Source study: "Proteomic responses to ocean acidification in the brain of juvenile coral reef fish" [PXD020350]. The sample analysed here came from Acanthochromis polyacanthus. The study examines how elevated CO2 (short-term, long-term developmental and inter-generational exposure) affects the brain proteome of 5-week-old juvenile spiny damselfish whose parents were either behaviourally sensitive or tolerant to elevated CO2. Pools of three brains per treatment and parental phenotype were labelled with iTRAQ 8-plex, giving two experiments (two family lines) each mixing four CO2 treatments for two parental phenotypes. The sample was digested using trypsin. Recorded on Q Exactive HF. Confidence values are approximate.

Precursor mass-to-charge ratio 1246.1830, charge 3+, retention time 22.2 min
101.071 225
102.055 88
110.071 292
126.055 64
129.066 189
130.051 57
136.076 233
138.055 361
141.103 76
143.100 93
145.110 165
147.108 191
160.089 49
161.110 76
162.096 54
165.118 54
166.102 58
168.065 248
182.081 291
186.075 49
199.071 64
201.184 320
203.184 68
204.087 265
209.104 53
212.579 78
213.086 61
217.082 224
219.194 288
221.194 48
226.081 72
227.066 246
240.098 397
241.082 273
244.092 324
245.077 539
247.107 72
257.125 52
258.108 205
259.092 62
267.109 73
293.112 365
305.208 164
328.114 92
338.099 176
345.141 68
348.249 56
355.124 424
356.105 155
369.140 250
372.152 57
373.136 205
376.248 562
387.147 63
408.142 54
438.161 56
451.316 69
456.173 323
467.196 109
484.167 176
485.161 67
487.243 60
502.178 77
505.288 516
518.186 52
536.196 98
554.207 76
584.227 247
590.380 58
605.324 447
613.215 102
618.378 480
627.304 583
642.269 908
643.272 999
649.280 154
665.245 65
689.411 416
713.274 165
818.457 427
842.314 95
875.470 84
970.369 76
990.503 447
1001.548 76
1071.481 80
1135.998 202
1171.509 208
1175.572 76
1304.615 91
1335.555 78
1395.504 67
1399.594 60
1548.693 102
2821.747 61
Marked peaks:
* 101.071 = imm. Q
* 102.055 = imm. E
* 110.071 = imm. H
* 136.076 = imm. Y
* 182.081 = y1
* 240.098 = internal-AEG-H2O
* 258.108 = internal-AEG
* 293.112 = y2-H2O
* 328.114 = internal-PDD
* 348.249 = a1
* 355.124 = internal-EDQ-H2O
* 369.140 = internal-QEE-H2O
* 372.152 = internal-DQQ
* 373.136 = internal-EDQ
* 376.248 = b1
* 387.147 = internal-QEE
* 408.142 = y3-H2O
* 456.173 = internal-PDDQ
* 502.178 = internal-QEED
* 505.288 = b2
* 536.196 = y4-H2O
* 554.207 = y4
* 584.227 = internal-PDDQQ
* 590.380 = a3
* 618.378 = b3
* 665.245 = y5-H2O
* 689.411 = b4
* 713.274 = internal-PDDQQE
* 818.457 = b5
* 875.470 = b6
* 990.503 = b7
* 1071.481 = b17^2+
* 1135.998 = b18^2+
* 1171.509 = b19^2+
* 1175.572 = b9
* 1304.615 = b10
* 1395.504 = y11
* 1548.693 = b12
Potential peptides: {"[iTRAQ8plex]-AELAEGDGQEEDQQAHEEAPDDQQEEQDEY": "99%"}
Modifications: an iTRAQ 8-plex tag on the N-terminus
Molecular formula: C144[13C]7H222N41[15N]O69
Error: -2.3 ppm
Backbone bonds with an ion: 15 of 29
Taxon: Acanthochromis polyacanthus
Neutral mass: 3735.527 Da
Order taken from the database: G8-Q9, E11-D12, Q13-E17, P20-E26, Q27-E29